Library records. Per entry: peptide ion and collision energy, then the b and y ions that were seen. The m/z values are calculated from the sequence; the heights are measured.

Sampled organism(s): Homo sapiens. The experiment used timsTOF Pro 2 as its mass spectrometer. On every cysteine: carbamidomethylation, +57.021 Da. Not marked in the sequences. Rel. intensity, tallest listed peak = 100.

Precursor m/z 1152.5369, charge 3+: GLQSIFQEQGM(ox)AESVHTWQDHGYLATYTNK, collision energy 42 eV
[299.1714,85][b3+] [362.2034,91][y3+] [386.2034,19][b4+] [499.2875,52][b5+] [626.3144,96][y5+] [646.3559,87][b6+]
[697.3516,76][y6+] [774.4145,83][b7+] [849.3995,100][y14++] [903.4570,19][b8+] [1010.9792,74][y17++] [1075.5005,19][y18++]
[1213.5452,85][b21++]

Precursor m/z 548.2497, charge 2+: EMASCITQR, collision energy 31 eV
[303.1775,28][y2+] [332.1275,15][b3+] [404.2252,41][y3+] [517.3093,71][y4+] [677.3399,100][y5+] [692.2742,15][b6+]
[764.3719,71][y6+] [835.4091,80][y7+] [966.4495,27][y8+]

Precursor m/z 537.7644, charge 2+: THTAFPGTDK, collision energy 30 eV
[239.1139,59][b2+] [262.1397,22][y2+] [340.1616,42][b3+] [363.1874,5][y3+] [411.1987,22][b4+] [420.2089,32][y4+]
[517.2617,100][y5+] [558.2671,24][b5+] [655.3198,21][b6+] [664.3301,41][y6+] [712.3413,12][b7+] [735.3672,32][y7+]
[813.3890,5][b8+] [836.4149,63][y8+] [928.4160,20][b9+]

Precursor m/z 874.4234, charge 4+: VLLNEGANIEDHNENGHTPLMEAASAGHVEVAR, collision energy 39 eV
[213.1598,71][b2+] [246.1561,36][y2+] [326.2438,38][b3+] [384.2116,46][y7++] [419.7301,94][y8++] [569.3293,90][b5+]
[573.3355,65][y5+] [626.3508,16][b6+] [664.3248,57][y13++] [710.3944,35][y6+] [767.4159,21][y7+] [811.4308,16][b8+]
[838.4530,51][y8+] [924.5149,19][b9+] [925.4850,100][y9+] [973.9787,86][y19++] [996.5221,17][y10+] [1095.5215,40][y21++]

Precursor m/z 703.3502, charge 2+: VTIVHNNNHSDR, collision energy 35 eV
[514.2368,52][y4+] [550.3348,65][b5+] [628.2798,98][y5+] [664.3777,55][b6+] [856.3656,100][y7+] [993.4245,27][y8+]